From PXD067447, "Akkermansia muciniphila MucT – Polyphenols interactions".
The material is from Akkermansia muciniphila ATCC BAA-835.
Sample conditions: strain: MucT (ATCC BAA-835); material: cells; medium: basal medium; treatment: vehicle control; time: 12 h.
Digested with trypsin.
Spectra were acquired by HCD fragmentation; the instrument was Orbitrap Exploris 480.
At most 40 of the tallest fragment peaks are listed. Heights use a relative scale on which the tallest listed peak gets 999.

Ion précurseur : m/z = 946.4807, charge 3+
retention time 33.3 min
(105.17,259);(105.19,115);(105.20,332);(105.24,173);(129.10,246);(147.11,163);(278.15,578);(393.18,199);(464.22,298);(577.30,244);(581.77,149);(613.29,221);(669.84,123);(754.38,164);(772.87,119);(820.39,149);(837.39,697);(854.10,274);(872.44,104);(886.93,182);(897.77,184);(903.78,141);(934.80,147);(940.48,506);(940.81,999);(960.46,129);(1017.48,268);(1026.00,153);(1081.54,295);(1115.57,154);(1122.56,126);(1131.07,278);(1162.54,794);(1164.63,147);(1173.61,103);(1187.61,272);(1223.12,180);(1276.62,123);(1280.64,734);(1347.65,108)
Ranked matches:
1) FRGRENAHQELGYDVFNKVIADMK [99%]
Formula: C125H193N37O37S; Calculated monoisotopic mass: 2836.4079 Da; Error: +4.4 ppm; Intensity explained: 63%; Bond coverage: 12 of 23; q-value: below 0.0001; Organism: Akkermansia muciniphila; Neutral mass: 2836.420 Da
Peak annotations:
(105.17,259) "?";(105.19,115) "?";(105.20,332) "?";(105.24,173) "?";(129.10,246) "y1-H2O";(147.11,163) "y1";(278.15,578) "y2";(393.18,199) "y3";(464.22,298) "y4";(577.30,244) "y5";(581.77,149) "?";(613.29,221) "b10++";(669.84,123) "b11++";(754.38,164) "?";(772.87,119) "?";(820.39,149) "?";(837.39,697) "b14++";(854.10,274) "?";(872.44,104) "?";(886.93,182) "b15++";(897.77,184) "?";(903.78,141) "?";(934.80,147) "?";(940.48,506) "prec-H2O+++";(940.81,999) "prec-NH3+++";(960.46,129) "b16++";(1017.48,268) "b17++";(1026.00,153) "?";(1081.54,295) "b18++";(1115.57,154) "?";(1122.56,126) "b19-NH3++";(1131.07,278) "b19++";(1162.54,794) "?";(1164.63,147) "?";(1173.61,103) "?";(1187.61,272) "b20++";(1223.12,180) "b21++";(1276.62,123) "?";(1280.64,734) "b22++";(1347.65,108) "?"